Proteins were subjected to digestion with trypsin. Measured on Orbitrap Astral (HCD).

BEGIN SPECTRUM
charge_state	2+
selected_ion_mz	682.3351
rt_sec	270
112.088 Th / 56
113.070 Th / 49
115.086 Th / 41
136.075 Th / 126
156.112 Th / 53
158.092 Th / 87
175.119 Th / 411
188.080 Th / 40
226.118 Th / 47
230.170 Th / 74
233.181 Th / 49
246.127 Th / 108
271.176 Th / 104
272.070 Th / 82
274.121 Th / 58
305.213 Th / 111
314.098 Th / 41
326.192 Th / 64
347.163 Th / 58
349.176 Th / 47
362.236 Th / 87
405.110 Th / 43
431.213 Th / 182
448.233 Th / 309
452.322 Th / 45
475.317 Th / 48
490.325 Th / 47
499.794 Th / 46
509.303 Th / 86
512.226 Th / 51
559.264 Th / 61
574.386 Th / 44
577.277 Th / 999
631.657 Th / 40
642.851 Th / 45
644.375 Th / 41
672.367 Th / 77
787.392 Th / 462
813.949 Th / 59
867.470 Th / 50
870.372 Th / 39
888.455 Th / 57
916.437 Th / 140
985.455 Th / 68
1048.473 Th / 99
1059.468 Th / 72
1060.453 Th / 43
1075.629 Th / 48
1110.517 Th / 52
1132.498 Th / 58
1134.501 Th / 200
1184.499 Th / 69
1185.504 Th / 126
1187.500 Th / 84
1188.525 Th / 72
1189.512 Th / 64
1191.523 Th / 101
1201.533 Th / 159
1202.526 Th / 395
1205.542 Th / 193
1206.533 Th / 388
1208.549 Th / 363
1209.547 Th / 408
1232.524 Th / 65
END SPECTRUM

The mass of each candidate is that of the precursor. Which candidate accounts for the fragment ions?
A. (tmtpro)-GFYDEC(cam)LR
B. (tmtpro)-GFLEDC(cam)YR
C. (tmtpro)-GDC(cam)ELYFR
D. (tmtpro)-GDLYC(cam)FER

A ((tmtpro)-GFYDEC(cam)LR). b and y ions matched: 8 for A, 3 for B, 2 for C and 2 for D.

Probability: 99%
Peak annotations: {"imm(R-NH3)": 112.088, "imm(Y)": 136.075, "y1-NH3": 158.092, "y1": 175.119, "int. C(cam)L-CO": 246.127, "y2-NH3": 271.176, "int. C(cam)L": 274.121, "tag ion": 305.213, "b1": 362.236, "int. DEC(cam)": 405.110, "y3": 448.233, "b2": 509.303, "y4-H2O": 559.264, "y4": 577.277, "a3": 644.375, "b3": 672.367, "b4": 787.392, "b5": 916.437}